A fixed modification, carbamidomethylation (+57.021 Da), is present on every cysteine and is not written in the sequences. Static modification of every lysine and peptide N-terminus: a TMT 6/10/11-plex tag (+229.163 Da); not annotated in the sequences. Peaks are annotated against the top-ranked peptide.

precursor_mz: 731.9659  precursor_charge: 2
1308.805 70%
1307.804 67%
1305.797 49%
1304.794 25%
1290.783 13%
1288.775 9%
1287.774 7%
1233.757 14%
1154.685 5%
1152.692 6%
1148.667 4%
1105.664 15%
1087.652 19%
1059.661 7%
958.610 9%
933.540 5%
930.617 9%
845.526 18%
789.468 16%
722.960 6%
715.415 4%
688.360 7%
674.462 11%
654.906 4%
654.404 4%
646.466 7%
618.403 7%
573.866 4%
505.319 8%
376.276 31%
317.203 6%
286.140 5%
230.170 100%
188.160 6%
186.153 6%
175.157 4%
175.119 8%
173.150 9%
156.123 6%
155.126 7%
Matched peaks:
- 230.170: whole tag
- 317.203: b1
- 376.276: y1
- 505.319: y2
- 573.866: y6++
- 618.403: y3
- 646.466: a2
- 674.462: b2
- 715.415: y4-NH3
- 722.960: precursor-H2O++
- 789.468: y5
- 845.526: b4
- 930.617: a5
- 958.610: b5
- 1059.661: a6
- 1087.652: b6
Leading candidate: SKGNLEK 99%
Theoretical neutral mass: 1461.9124 Da
Intensity explained: 42%
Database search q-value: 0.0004
Protein's organism: Mus musculus
Residues whose order the peaks leave open: G3-N4

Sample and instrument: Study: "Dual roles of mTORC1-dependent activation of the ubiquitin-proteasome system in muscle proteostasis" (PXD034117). Species sampled: Mus musculus. Conditions of this sample: material: skeletal muscle. Protease for the digest: trypsin. Acquisition instrument: Q Exactive HF.